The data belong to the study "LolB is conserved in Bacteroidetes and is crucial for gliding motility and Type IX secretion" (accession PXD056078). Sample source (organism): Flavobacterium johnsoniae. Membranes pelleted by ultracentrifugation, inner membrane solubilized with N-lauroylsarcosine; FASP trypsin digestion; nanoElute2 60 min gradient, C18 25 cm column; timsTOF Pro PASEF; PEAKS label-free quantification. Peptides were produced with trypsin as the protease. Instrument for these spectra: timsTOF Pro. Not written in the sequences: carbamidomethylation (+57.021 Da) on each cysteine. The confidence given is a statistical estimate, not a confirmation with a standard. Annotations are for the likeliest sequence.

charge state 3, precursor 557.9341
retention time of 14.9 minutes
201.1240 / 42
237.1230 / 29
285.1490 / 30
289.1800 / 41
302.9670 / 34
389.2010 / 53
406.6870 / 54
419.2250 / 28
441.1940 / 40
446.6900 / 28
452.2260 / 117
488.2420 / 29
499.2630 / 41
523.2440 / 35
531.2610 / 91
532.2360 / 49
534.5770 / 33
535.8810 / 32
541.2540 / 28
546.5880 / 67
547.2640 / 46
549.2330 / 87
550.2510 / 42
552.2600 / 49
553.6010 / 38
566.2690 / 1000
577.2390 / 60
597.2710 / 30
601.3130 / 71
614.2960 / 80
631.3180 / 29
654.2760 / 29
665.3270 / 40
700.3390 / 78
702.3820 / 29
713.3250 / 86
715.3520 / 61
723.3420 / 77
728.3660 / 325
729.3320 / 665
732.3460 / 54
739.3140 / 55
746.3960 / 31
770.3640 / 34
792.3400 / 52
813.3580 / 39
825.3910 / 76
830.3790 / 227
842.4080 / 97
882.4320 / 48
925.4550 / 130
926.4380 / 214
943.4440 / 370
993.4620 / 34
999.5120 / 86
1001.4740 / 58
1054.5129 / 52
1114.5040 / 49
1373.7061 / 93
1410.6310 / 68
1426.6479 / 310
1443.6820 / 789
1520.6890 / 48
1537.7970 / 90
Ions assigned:
  452.2260 y3
  566.2690 y4
  729.3320 y5
  830.3790 y6
  665.3270 y10++
  1443.6820 y11
  499.2630 b4
  728.3660 b6
  842.4080 b7
  943.4440 b8
  549.2330 y4-NH3
  813.3580 y6-NH3
  406.6870 y6-H2O++
  1426.6479 y11-NH3
  713.3250 y11-H2O++
  770.3640 y12-NH3++
  825.3910 b7-NH3
  925.4550 b8-H2O
  926.4380 b8-NH3
  201.1240 a2
  552.2600 precursor-NH3+++
Peptide candidates:
1. DLNRTQNTYNYNR, 0.99
Mods: none; Theoretical neutral mass: 1670.7761 Da; Error: +2.6 ppm; Explained intensity: 69%; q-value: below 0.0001; From protein: DUF3300 domain-containing protein (SAMN05444388_102334, A0A1M5J0N9); Organism: Flavobacterium johnsoniae; Neutral mass: 1670.780 Da; Stretches of unproven order: D1-L2, T5-Q6, Y11-R13